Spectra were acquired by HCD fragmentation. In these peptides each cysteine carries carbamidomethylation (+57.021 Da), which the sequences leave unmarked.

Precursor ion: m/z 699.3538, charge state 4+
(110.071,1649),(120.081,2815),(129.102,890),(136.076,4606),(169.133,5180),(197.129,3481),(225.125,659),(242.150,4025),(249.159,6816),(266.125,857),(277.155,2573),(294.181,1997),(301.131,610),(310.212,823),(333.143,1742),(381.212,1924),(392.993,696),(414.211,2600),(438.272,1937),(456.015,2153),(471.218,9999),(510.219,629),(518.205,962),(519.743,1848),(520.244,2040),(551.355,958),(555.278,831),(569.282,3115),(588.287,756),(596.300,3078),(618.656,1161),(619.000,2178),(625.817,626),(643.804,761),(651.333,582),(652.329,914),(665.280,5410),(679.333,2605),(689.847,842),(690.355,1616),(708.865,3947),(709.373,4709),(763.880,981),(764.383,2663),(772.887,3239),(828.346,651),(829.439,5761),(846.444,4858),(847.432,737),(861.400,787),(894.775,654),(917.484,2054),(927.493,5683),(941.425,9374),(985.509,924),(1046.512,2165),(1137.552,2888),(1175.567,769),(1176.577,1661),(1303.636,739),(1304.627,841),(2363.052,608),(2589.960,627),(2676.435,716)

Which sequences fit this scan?
1. IYHQHFDPVIQLQEEAHLNTSFK	0.99

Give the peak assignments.
471.218 b7(2+); 941.425 b7; 249.159 a2; 829.439 y14(2+); 927.493 y16(2+); 169.133 PV-CO internal; 846.444 y7; 709.373 y12(2+) 13C; 136.076 immonium Y; 242.150 IQ internal; 708.865 y12(2+); 197.129 PV internal; 772.887 y13(2+); 569.282 b9(2+); 596.300 y5; 1137.552 b9; 120.081 immonium F; 764.383 y13-NH3(2+); 679.333 b5; 414.211 b3; 277.155 b2; 1046.512 y9; 917.484 y8; 520.244 b8(2+) 13C; 294.181 y2; 438.272 PVIQ internal; 381.212 y3; 519.743 b8(2+); 110.071 immonium H; 618.656 y16(3+); 763.880 y13-H2O(2+); 551.355 PVIQL internal; 129.102 y1-H2O; 266.125 HQ internal; 689.847 b11(2+); 310.212 PVI internal; 1175.567 y10; 643.804 y11-NH3(2+); 588.287 y10(2+); 1303.636 y11; 625.817 b10(2+); 301.131 YH internal; 651.333 a5

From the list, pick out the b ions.
b2, b3, b5, b7, b8, b9, b10 and b11.

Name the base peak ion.
At m/z 471.218 the ion is b7(2+), which denotes the first 7 residues (IYHQHFD), charge 2+.

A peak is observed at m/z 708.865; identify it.
The m/z 708.865 peak is y12(2+), meaning the last 12 residues (LQEEAHLNTSFK), charge 2+.